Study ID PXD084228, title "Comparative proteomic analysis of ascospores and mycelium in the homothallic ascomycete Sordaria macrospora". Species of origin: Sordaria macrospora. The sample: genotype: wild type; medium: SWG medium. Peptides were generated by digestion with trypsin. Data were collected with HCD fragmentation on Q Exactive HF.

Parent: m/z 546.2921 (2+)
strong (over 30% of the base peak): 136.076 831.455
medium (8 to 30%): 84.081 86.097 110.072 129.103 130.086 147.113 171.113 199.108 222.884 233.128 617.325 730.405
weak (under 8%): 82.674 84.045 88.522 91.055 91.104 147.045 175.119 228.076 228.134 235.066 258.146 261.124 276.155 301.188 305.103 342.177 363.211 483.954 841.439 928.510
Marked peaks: 147.113 is y1 +K, 276.155 is y2 +E, 617.325 is y5 +NNL, 730.405 is y6 +L, 831.455 is y7 +T, 928.510 is y8 +P, 261.124 is b2 +YP, 129.103 is y1-H2O, 130.086 is y1-NH3, 258.146 is y2-H2O, 233.128 is a2, 171.113 is PT-CO internal, 199.108 is PT internal, 228.134 is LN internal, 342.177 is LNN internal, 84.045 is imm. E-H2O, 84.081 is imm. K-NH3, 86.097 is imm. L/I, 136.076 is imm. Y
Candidates:
1. YPTLNNLEK, 99%
Modified residues: none
Calculated monoisotopic mass: 1090.5659 Da
Bonds covered: 6 of 8
Species: Sordaria macrospora
Residues the ladder does not order: N5-L7